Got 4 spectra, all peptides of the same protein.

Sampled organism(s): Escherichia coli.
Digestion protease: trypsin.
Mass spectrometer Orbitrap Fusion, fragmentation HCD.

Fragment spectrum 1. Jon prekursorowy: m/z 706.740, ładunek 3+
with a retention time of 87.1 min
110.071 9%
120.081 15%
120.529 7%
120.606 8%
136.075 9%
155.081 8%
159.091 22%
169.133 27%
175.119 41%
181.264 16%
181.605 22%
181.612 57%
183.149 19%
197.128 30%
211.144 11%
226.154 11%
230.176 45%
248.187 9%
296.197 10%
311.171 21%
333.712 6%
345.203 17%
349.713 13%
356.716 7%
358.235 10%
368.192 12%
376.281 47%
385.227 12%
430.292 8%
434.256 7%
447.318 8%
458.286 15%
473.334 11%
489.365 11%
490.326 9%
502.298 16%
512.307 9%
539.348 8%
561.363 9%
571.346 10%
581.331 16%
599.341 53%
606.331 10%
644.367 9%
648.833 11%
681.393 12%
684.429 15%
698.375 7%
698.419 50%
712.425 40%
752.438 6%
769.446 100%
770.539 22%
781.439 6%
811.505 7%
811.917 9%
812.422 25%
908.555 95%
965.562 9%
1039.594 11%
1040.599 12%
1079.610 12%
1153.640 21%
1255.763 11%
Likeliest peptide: (tmt)-AGPGSLGPVNMPIPVVIDR (very strong)
Peak annotations: y1+ at 175.119; y4+ at 502.298; y6+ at 698.419; y6++ at 349.713; y7+ at 811.505; y8+ at 908.555; y9+ at 1039.594; y10+ at 1153.640; b2+ at 358.235; b4+ at 512.307; b5+ at 599.341; b6+ at 712.425; b7+ at 769.446; b9+ at 965.562; b10+ at 1079.610; y6-NH3+ at 681.393; b5-H2O+ at 581.331; a6+ at 684.429; int. GP at 155.081; int. PV-CO at 169.133; int. PI-CO at 183.149; int. PV at 197.128; int. PI at 211.144; int. PVV at 296.197; int. PVN at 311.171; int. GPVN at 368.192; y9+ 13C at 1040.599

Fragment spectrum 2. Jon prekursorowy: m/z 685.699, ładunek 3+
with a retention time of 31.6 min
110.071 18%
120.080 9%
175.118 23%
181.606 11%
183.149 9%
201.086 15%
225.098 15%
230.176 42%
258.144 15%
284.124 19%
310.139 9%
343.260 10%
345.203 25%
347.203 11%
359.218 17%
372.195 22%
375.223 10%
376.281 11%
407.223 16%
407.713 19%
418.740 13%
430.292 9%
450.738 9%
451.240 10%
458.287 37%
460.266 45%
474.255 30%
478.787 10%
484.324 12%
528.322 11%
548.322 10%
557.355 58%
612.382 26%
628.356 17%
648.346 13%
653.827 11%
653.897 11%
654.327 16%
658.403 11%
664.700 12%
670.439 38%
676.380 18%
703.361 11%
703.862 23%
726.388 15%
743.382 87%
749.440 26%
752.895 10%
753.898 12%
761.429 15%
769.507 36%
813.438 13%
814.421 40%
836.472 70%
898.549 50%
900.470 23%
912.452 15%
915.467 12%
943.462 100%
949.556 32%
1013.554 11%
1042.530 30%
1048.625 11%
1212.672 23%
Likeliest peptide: (tmt)-ETPADAEVISHQLM(ox)LR (very strong)
Peak annotations: y1+ at 175.118; y4+ at 548.322; y5+ at 676.380; y6+ at 813.438; y6++ at 407.223; y7+ at 900.470; y7++ at 450.738; y8+ at 1013.554; b2+ at 460.266; b4+ at 628.356; b5+ at 743.382; b6+ at 814.421; b7+ at 943.462; b8+ at 1042.530; y4-CH4SO+ at 484.324; y5-CH4SO+ at 612.382; y6-CH4SO+ at 749.440; y6-CH4SO++ at 375.223; y7-CH4SO+ at 836.472; y7-CH4SO++ at 418.740; y8-CH4SO+ at 949.556; y9-CH4SO+ at 1048.625; y11-NH3++ at 648.346; a7+ at 915.467; int. PAD at 284.124; Imm-H at 110.071; y7++ 13C at 451.240

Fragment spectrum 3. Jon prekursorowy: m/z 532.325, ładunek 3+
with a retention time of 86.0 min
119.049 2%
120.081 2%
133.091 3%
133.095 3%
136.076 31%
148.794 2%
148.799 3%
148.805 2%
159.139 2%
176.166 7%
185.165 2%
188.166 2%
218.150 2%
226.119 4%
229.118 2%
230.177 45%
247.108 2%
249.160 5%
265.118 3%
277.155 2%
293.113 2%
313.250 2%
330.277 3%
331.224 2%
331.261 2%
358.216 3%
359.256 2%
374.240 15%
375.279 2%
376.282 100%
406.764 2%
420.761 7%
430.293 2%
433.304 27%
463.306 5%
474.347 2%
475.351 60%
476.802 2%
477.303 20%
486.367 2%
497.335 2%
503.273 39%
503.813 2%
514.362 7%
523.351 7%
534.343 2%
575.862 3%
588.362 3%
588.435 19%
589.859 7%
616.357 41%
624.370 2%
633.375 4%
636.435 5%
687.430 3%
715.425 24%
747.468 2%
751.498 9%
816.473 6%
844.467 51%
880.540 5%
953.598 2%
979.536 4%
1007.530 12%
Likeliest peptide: (tmt)-TGDIVEYLVK(tmt) (very strong)
Peak annotations: y1+ at 376.282; y2+ at 475.351; y3+ at 588.435; y4+ at 751.498; y5+ at 880.540; b1+ at 331.224; b3+ at 503.273; b4+ at 616.357; b5+ at 715.425; b6+ at 844.467; b7+ at 1007.530; y1-NH3+ at 359.256; y9-NH3++ at 624.370; a4+ at 588.362; a5+ at 687.430; a6+ at 816.473; a7+ at 979.536; Imm-Y at 136.076

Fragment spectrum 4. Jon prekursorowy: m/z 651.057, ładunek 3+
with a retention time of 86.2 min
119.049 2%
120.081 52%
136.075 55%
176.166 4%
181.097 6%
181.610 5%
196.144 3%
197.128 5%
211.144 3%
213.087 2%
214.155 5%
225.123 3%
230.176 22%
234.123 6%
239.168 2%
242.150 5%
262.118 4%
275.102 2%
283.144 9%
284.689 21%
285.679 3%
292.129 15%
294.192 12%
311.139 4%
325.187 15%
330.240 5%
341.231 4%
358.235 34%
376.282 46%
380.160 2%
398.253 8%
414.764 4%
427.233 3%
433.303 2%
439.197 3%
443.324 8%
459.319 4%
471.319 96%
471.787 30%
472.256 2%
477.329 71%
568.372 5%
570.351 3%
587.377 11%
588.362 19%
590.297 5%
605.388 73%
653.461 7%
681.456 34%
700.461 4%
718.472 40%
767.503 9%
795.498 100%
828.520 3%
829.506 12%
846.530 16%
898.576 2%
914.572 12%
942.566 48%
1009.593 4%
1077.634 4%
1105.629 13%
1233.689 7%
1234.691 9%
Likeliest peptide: (tmt)-QLPLNFYQIQTK(tmt) (very strong)
Peak annotations: y1+ at 376.282; y2+ at 477.329; y2++ at 239.168; y3+ at 605.388; y4+ at 718.472; y5+ at 846.530; y6+ at 1009.593; b1+ at 358.235; b2+ at 471.319; b3+ at 568.372; b4+ at 681.456; b5+ at 795.498; b6+ at 942.566; b7+ at 1105.629; b8+ at 1233.689; y2-H2O+ at 459.319; y3-H2O+ at 587.377; y3-NH3+ at 588.362; y3-H2O++ at 294.192; y4-H2O+ at 700.461; y5-H2O+ at 828.520; y5-NH3+ at 829.506; y5-H2O++ at 414.764; a1+ at 330.240; a2+ at 443.324; a4+ at 653.461; a5+ at 767.503; a6+ at 914.572; a7+ at 1077.634; int. LP at 211.144; int. QI-CO at 214.155; int. NF-CO at 234.123; int. QI at 242.150; int. NF at 262.118; int. YQ at 292.129; int. PLNF at 472.256; Imm-F at 120.081; Imm-Y at 136.075; b8+ 13C at 1234.691

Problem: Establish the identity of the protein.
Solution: Proline--tRNA ligase (proS, Q8X8W2).

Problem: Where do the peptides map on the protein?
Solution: ETPADAEVISHQLMLR (13-28), QLPLNFYQIQTK (127-138), AGPGSLGPVNMPIPVVIDR (333-351), TGDIVEYLVK (559-568).

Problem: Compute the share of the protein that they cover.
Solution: The sequence coverage is 57 of 572 residues, equal to 10%.